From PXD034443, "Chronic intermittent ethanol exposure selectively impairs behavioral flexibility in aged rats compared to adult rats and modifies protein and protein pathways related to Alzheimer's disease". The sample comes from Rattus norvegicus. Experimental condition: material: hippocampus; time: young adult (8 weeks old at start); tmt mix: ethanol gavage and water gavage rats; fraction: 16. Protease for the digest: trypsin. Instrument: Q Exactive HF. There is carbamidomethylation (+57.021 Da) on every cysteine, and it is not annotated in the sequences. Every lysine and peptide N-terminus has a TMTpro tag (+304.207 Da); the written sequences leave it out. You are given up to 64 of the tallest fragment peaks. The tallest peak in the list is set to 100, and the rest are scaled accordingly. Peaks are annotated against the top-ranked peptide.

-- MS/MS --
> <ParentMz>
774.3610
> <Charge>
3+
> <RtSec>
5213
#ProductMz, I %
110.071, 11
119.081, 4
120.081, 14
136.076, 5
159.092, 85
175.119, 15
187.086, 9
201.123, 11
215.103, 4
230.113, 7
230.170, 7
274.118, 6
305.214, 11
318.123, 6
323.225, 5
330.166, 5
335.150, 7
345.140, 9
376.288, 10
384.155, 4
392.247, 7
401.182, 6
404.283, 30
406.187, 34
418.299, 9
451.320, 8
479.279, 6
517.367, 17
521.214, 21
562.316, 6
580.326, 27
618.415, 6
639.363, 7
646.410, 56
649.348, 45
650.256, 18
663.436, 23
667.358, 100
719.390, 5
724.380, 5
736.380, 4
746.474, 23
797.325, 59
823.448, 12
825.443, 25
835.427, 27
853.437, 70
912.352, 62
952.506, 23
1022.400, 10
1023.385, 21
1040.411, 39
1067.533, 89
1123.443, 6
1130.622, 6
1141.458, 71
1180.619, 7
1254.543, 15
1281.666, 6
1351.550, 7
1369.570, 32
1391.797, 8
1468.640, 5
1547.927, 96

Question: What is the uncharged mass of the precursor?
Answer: Take the m/z, subtract 1.00728, multiply what remains by 3, and you get 2320.061 Da.

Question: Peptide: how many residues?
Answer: 17 amino acid residues.

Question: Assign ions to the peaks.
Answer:
  175.119 y1 +R
  335.150 y2 +C
  406.187 y3 +A
  521.214 y4 +D
  650.256 y5 +E
  797.325 y6 +F
  912.352 y7 +D
  1040.411 y8 +Q
  1141.458 y9 +T
  1254.543 y10 +I
  1369.570 y11 +D
  1468.640 y12 +V
  392.247 b1 +S
  479.279 b2 +S
  580.326 b3 +T
  667.358 b4 +S
  853.437 b5 +W
  952.506 b6 +V
  1067.533 b7 +D
  1180.619 b8 +I
  1281.666 b9 +T
  318.123 y2-17
  1022.400 y8-18
  1023.385 y8-17
  1123.443 y9-18
  1351.550 y11-18
  562.316 b3-18
  649.348 b4-18
  835.427 b5-18
  639.363 a4
  825.443 a5
  215.103 int VD
  230.113 int TQ
  274.118 int SW
  330.166 int DIT
  345.140 int TQD
  401.182 int WVD
  120.081 imm. F
  159.092 imm. W
  305.214 whole tag

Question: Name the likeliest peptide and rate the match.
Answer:
* SSTSWVDITQDFEDACR	confident, 99%

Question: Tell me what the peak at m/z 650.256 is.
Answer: For m/z 650.256, the assignment is y5: the last 5 residues (EDACR), charge 1+.

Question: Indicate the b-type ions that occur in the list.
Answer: b1, b2, b3, b4, b5, b6, b7, b8 and b9.

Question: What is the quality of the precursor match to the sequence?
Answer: The deviation from the calculated m/z of 774.3607 is +0.4 ppm.